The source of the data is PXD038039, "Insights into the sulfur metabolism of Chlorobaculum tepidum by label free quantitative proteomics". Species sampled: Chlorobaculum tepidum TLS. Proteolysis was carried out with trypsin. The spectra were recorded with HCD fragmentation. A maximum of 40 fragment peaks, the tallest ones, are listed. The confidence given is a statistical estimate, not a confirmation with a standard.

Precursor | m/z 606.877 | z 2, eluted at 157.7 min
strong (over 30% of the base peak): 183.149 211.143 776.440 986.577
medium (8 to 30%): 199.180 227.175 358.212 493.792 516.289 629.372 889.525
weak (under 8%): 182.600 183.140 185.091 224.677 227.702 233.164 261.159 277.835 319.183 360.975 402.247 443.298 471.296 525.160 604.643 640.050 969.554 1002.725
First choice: LIPLFINNIR
Confidence in the match: 99%
Modifications: none
Molecular formula: C58H97N15O13
Calculated mass: 1211.7390 Da
Backbone bonds with an ion: 6 of 9
Protein match: dTDP-glucose 4,6-dehydratase (rfbB, Q8KFL8)
Position in protein: 195-204
Neutral mass: 1211.739 Da
Order not shown by the fragments: N8-R10
Peak labels: 402.25: y3 | 516.29: y4 | 629.37: y5 | 776.44: y6 | 889.53: y7 | 986.58: y8 | 493.79: y8^2+ | 227.18: b2 | 969.55: y8-NH3 | 199.18: a2 | 183.15: int. IP-CO | 211.14: int. IP | 233.16: int. LF-CO | 261.16: int. LF | 358.21: int. PLF | 471.30: int. IPLF